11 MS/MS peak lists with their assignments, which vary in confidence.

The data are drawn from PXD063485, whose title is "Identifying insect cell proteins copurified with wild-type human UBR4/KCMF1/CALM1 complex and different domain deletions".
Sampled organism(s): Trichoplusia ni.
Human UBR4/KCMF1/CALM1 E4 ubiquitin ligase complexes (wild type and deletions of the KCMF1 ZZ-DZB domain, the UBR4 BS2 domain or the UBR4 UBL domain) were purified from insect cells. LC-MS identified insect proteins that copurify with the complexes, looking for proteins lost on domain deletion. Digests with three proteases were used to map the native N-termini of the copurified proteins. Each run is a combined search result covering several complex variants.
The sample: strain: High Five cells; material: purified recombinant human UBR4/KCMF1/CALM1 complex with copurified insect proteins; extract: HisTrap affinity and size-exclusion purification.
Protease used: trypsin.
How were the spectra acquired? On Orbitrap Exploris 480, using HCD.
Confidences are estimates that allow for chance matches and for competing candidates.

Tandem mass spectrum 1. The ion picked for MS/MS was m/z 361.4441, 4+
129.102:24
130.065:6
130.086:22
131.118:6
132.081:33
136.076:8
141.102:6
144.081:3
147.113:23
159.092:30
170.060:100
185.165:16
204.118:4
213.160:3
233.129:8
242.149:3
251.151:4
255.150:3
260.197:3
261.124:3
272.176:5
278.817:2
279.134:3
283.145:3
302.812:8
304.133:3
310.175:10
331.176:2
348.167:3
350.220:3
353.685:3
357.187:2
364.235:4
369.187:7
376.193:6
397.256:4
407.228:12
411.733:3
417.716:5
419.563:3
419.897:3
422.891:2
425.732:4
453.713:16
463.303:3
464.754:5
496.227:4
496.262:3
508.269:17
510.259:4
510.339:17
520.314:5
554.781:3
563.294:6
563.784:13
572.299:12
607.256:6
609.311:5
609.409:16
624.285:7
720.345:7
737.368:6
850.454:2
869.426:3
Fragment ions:
- 147.11: y1 +K
- 310.18: y2 +Y
- 407.23: y3 +P
- 204.12: y3^2
- 520.31: y4 +L
- 464.75: y7^2 +HRD
- 508.27: y8^2 +S
- 572.30: y9^2 +Q
- 419.56: y10^3 +I
- 129.10: y1-H2O
- 130.09: y1-NH3
- 563.29: y9-H2O^2
- 563.78: y9-NH3^2
- 453.71: b7-NH3^2
- 510.26: b8-NH3^2
- 272.18: a2
- 357.19: prec-NH3^4
- 496.23: SHRD internal
- 136.08: imm. Y
- 159.09: imm. W
- 419.90: y10^3+i
Top hit: WIQSHRDLPYK
Conf.: 99%
Formula: C67H99N19O17
Calculated mass: 1441.7466 Da
Explained intensity: 40%
Protein's organism: Trichoplusia ni

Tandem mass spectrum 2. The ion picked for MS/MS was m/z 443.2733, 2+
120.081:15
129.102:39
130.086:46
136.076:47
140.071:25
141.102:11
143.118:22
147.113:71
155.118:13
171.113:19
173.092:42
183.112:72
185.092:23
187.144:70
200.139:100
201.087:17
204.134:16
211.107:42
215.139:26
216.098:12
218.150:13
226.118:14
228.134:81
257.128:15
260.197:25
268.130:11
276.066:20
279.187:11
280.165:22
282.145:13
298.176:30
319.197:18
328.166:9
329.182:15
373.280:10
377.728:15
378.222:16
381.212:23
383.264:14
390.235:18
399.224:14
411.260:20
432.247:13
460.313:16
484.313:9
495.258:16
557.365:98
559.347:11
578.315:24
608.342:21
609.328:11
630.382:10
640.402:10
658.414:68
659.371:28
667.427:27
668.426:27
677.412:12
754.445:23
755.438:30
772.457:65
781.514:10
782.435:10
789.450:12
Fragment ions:
- 147.11: y1 +K
- 260.20: y2 +I
- 373.28: y3 +L
- 460.31: y4 +S
- 557.37: y5 +P
- 279.19: y5^2
- 658.41: y6 +T
- 772.46: y7 +N
- 228.13: b2 +LN
- 329.18: b3 +T
- 129.10: y1-H2O
- 130.09: y1-NH3
- 640.40: y6-H2O
- 754.45: y7-H2O
- 377.73: y7-H2O^2
- 378.22: y7-NH3^2
- 211.11: b2-NH3
- 495.26: b5-H2O
- 608.34: b6-H2O
- 609.33: b6-NH3
- 200.14: a2
- 185.09: PS internal
- 216.10: NT internal
- 280.17: PSL-H2O internal
- 298.18: PSL internal
- 399.22: TPSL internal
- 411.26: PSLI internal
Top hit: LNTPSLIK
Conf.: 99%
Formula: C40H72N10O12
Calculated mass: 884.5331 Da
Explained intensity: 54%
Protein's organism: Trichoplusia ni

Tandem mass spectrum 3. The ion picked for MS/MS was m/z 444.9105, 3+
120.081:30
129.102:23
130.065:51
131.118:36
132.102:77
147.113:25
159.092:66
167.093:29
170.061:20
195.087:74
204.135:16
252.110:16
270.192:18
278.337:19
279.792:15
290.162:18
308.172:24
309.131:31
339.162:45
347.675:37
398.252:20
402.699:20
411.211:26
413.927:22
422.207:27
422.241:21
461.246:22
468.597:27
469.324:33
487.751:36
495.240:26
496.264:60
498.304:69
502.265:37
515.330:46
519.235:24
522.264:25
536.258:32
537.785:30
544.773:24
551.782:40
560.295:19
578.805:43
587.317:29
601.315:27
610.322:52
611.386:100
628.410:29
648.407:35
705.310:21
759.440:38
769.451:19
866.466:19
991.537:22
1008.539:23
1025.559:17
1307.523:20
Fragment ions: no ion series assigned
Top hit: not identified

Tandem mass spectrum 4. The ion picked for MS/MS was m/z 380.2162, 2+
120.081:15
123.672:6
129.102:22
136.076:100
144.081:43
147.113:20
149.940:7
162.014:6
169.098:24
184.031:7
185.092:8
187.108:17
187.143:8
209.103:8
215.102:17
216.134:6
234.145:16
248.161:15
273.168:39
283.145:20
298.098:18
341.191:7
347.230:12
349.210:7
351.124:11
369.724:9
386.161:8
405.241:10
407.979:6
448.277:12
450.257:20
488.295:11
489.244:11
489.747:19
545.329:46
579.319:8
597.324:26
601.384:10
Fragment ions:
- 147.11: y1 +K
- 234.15: y2 +S
- 347.23: y3 +L
- 448.28: y4 +T
- 545.33: y5 +P
- 273.17: y5^2
- 215.10: b2 +VD
- 129.10: y1-H2O
- 216.13: y2-H2O
- 187.11: a2
Top hit: VDPTLSK
Conf.: 90%
Formula: C33H58N8O12
Calculated mass: 758.4174 Da
Explained intensity: 32%

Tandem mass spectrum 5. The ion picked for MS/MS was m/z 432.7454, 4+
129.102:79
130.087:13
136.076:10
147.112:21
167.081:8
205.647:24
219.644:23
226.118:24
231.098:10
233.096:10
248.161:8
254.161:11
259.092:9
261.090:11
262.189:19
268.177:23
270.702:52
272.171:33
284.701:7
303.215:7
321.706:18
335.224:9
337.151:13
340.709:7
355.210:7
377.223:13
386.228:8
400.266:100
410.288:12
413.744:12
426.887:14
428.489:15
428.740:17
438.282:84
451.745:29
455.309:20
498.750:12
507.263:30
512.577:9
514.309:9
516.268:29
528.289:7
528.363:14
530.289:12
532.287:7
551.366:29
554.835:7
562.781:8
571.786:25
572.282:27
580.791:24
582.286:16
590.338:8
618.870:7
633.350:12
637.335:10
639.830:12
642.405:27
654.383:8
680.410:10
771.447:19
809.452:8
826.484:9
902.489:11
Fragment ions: no ion series assigned
Top hit: none found

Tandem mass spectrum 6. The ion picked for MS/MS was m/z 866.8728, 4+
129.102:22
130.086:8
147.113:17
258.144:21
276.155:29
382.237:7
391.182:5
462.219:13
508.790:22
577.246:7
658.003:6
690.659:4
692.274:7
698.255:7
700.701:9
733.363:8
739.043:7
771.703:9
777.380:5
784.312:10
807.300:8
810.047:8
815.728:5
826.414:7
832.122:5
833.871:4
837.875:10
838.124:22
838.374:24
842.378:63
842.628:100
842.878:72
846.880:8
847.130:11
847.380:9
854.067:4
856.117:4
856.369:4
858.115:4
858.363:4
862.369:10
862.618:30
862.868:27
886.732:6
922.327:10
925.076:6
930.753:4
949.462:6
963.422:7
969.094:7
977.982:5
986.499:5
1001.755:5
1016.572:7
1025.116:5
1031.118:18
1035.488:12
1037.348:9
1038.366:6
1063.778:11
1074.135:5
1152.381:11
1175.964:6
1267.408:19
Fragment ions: no ion series assigned
Top hit: unassigned

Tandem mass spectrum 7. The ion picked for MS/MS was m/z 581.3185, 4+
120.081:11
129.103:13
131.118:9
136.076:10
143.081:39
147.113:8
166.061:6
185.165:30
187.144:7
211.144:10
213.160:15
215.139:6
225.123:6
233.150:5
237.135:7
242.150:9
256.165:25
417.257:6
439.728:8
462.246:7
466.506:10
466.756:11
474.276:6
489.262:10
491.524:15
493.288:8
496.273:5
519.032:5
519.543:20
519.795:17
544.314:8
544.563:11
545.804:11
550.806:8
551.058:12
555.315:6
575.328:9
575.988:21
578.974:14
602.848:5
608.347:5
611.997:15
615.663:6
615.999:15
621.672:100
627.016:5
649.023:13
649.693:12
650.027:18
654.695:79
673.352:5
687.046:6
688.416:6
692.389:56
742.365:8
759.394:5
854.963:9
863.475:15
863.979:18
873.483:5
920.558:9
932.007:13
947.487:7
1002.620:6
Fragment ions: no ion series assigned
Top hit: not identified

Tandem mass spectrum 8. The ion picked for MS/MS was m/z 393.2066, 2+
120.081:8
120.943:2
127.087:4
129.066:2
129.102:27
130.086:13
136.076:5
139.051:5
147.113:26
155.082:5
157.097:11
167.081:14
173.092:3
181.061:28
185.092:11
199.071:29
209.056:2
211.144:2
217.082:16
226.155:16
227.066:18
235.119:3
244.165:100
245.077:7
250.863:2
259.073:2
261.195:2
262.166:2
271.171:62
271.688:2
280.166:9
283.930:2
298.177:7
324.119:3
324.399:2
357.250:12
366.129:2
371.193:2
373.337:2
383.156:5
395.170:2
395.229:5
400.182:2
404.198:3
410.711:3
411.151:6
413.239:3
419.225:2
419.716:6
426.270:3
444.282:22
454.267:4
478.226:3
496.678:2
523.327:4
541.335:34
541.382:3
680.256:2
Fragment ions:
- 147.11: y1 +K
- 244.17: y2 +P
- 357.25: y3 +L
- 444.28: y4 +S
- 541.34: y5 +P
- 271.17: y5^2
- 245.08: b2 +ED
- 129.10: y1-H2O
- 130.09: y1-NH3
- 226.16: y2-H2O
- 426.27: y4-H2O
- 523.33: y5-H2O
- 262.17: y5-H2O^2
- 227.07: b2-H2O
- 324.12: b3-H2O
- 411.15: b4-H2O
- 217.08: a2
- 157.10: PS-CO internal
- 167.08: PS-H2O internal
- 185.09: PS internal
- 211.14: LP internal
- 280.17: PSL-H2O internal
- 298.18: PSL internal
- 395.23: PSLP internal
Top hit: EDPSLPK
Conf.: 90%
Formula: C34H56N8O13
Calculated mass: 784.3967 Da
Explained intensity: 74%
Protein's organism: Trichoplusia ni

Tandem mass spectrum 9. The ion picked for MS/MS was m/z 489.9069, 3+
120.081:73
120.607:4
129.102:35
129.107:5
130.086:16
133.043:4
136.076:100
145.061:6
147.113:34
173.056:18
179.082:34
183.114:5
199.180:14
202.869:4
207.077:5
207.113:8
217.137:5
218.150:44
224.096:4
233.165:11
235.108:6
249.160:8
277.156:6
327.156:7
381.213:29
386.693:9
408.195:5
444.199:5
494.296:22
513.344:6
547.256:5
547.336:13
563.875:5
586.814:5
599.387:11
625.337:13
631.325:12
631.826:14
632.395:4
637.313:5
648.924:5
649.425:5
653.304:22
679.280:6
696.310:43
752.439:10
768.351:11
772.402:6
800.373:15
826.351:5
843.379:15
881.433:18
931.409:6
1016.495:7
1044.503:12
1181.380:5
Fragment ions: no ion series assigned
Top hit: no reliable match

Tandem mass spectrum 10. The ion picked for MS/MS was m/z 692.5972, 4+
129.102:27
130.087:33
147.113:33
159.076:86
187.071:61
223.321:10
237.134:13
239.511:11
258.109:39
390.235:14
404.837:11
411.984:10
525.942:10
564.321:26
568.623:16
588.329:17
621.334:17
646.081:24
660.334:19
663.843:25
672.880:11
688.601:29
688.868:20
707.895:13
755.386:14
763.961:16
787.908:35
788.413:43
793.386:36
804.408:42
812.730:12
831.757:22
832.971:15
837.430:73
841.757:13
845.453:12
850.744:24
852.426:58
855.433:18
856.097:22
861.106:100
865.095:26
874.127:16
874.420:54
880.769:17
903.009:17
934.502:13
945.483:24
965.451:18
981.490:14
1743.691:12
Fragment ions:
- 147.11: y1 +K
- 390.24: y4 +TAA
- 707.90: y14^2
- 787.91: y15^2 +C(+57.02)
- 852.43: y16^2 +E
- 568.62: y16^3
- 945.48: y18^2 +SV
- 804.41: y22^3
- 837.43: y23^3 +V
- 861.11: y24^3 +A
- 646.08: y24^4
- 663.84: y25^4 +A
- 187.07: b2 +DA
- 258.11: b3 +A
- 965.45: b9
- 793.39: b22^3
- 850.74: b24^3 +TA
- 874.42: b25^3 +A
- 129.10: y1-H2O
- 130.09: y1-NH3
- 159.08: a2
- 788.41: y15^2+i
Top hit: DAAVMRYASVEC(+57.02)AAIEARRAADTAAK
Conf.: 90%
Formula: C114H191N37O39S2
Calculated mass: 2766.3541 Da
Explained intensity: 65%
Protein's organism: Trichoplusia ni

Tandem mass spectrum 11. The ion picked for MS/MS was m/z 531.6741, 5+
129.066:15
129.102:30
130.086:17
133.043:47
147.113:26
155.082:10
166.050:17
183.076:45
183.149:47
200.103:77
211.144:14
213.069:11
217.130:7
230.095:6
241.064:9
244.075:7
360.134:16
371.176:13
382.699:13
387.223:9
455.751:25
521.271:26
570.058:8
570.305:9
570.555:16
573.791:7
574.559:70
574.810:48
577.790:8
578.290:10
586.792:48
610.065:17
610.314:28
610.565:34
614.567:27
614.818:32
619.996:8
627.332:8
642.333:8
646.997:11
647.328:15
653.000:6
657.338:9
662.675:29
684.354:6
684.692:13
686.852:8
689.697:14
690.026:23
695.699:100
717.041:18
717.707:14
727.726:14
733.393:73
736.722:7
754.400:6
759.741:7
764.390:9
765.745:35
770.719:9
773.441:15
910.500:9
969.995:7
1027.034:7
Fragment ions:
- 147.11: y1 +K
- 773.44: y7
- 387.22: y7^2
- 910.50: y8 +H
- 455.75: y8^2
- 521.27: y9^2 +M
- 586.79: y10^2 +M
- 686.85: y12^2 +SL
- 662.68: y17^3
- 695.70: y18^3 +V
- 733.39: y19^3 +I
- 765.75: y20^3 +P
- 200.10: b2 +AQ
- 360.13: b3 +C(+57.02)
- 129.10: y1-H2O
- 130.09: y1-NH3
- 183.08: b2-NH3
- 183.15: PI-CO internal
- 211.14: PI internal
- 371.18: C(+57.02)PI internal
- 133.04: imm. C(cam)
Top hit: AQC(+57.02)PIVERLTNSLMMHGRNNGKK
Conf.: 99%
Formula: C109H188N38O33S3
Calculated mass: 2653.3363 Da
Explained intensity: 53%